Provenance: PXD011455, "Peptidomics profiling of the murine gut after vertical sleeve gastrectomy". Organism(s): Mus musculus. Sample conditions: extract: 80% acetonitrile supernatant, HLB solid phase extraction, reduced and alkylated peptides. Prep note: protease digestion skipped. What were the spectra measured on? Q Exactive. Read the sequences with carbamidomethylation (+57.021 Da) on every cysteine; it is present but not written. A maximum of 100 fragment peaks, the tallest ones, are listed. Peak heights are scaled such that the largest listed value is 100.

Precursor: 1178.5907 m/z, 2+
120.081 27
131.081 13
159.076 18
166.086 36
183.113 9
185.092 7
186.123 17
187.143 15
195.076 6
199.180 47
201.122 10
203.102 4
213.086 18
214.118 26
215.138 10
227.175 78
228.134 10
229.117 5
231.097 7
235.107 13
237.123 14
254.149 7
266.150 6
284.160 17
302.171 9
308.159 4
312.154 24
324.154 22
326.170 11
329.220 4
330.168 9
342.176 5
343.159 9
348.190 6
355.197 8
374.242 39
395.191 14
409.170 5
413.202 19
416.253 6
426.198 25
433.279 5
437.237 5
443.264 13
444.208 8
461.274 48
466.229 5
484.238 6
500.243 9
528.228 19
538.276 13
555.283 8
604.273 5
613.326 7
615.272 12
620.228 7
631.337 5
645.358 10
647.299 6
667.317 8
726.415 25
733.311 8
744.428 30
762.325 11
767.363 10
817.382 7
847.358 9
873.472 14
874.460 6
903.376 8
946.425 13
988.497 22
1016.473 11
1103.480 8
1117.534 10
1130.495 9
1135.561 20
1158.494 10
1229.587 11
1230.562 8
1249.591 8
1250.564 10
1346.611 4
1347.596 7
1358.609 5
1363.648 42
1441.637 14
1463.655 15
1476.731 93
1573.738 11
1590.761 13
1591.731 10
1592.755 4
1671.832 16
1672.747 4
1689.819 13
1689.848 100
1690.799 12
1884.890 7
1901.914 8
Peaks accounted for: 166.086 (y1+ +F); 237.123 (y2+ +A); 324.154 (y3+ +S); 437.237 (y4+ +I); 227.175 (b2+ +II); 374.242 (b3+ +F); 461.274 (b4+ +S); 645.358 (b6+ +PS); 744.428 (b7+ +V); 873.472 (b8+ +E); 988.497 (b9+ +D); 1135.561 (b10+ +F); 1363.648 (b13+ +GGN); 1476.731 (b14+ +I); 1590.761 (b15+ +N); 1689.848 (b16+ +V); 443.264 (b4-H2O+); 726.415 (b7-H2O+); 1346.611 (b13-NH3+); 1573.738 (b15-NH3+); 1671.832 (b16-H2O+); 1901.914 (b18-H2O+); 199.180 (a2+); 433.279 (a4+); 131.081 (int(SA-CO)); 159.076 (int(SA)); 183.113 (int(IS-H2O)); 185.092 (int(SP)); 186.123 (int(NV-CO)); 187.143 (int(TI-CO)); 201.122 (int(IS)); 203.102 (int(ET-CO)); 213.086 (int(ET-H2O)); 214.118 (int(NV)); 215.138 (int(TI)); 228.134 (int(NI)); 229.117 (int(VE)); 231.097 (int(ET)); 235.107 (int(FS)); 266.150 (int(PSV-H2O)); 284.160 (int(PSV)); 302.171 (int(TIS)); 342.176 (int(NIN)); 343.159 (int(NVE)); 348.190 (int(IFS)); 413.202 (int(PSVE)); 444.208 (int(NVET)); 528.228 (int(PSVED)); 120.081 (immonium F)
Possible sequences:
1. IIFSPSVEDFGGNINVETISAF (99%)
Elemental formula: C108H162N24O35
Error: +1.4 ppm
Share of listed intensity explained: 69%
Backbone bonds with an ion: 16 of 21
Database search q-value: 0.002
Neutral mass: 2355.167 Da